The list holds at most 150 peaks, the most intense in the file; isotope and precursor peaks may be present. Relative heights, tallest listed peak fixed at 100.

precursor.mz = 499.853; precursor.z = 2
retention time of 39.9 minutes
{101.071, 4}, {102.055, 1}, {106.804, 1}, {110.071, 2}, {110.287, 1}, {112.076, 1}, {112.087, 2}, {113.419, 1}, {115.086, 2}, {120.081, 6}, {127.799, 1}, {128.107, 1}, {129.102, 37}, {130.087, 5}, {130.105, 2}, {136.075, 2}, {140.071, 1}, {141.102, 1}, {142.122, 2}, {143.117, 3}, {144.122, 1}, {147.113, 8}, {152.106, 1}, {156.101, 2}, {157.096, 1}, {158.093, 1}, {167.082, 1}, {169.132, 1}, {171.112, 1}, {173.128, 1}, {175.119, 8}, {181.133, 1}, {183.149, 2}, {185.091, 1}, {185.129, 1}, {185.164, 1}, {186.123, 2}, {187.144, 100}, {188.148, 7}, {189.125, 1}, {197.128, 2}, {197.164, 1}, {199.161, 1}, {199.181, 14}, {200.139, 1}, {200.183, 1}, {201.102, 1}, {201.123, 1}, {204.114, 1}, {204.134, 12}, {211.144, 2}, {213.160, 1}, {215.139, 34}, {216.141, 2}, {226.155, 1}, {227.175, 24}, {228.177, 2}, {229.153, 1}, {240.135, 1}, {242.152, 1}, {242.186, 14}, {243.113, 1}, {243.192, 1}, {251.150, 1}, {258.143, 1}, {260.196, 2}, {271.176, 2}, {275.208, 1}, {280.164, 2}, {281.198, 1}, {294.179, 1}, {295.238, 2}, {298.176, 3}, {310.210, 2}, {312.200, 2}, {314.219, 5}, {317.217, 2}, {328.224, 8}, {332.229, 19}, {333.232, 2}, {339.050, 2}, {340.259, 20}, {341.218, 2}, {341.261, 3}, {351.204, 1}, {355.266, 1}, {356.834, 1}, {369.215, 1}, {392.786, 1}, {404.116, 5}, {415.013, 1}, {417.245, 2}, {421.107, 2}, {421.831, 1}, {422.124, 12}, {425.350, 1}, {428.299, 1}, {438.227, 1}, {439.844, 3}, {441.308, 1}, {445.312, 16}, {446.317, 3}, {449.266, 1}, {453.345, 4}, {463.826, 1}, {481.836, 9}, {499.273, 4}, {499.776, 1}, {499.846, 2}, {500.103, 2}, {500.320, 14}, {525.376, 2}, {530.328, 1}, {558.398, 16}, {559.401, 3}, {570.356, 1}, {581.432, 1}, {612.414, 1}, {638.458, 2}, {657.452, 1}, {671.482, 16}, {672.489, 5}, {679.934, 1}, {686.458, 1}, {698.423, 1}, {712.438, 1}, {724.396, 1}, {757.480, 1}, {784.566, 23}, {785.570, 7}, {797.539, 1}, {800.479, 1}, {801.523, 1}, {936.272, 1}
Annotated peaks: 147.113 y1, 204.134 y2, 332.229 y3, 445.312 y4, 558.398 y5, 671.482 y6, 784.566 y7, 392.786 y7^2+, 215.139 b2, 328.224 b3, 441.308 b4, 129.102 y1-18, 130.087 y1-17, 186.123 y2-18, 314.219 y3-18, 197.128 b2-18, 310.210 b3-18, 187.144 a2, 199.181 IL-28 internal, 227.175 IL internal, 242.186 LK internal, 340.259 ILL internal, 453.345 ILLI internal, 130.105 y1-18 isotope, 188.148 a2 isotope, 200.183 IL-28 internal isotope, 216.141 b2 isotope, 228.177 IL internal isotope, 243.192 LK internal isotope, 333.232 y3 isotope, 341.261 ILL internal isotope, 446.317 y4 isotope, 559.401 y5 isotope, 672.489 y6 isotope, 785.570 y7 isotope
Candidates, best first:
- TILLILKGK, very high, 99%
Modifications: none; Elemental formula: C48H91N11O11; Calculated mass: 997.6900 Da; Matched intensity: 70%; Neutral mass: 997.691 Da

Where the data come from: Recorded for this sample: run type: standard. These are HCD spectra. No biological sample was used; the peptides were synthesised.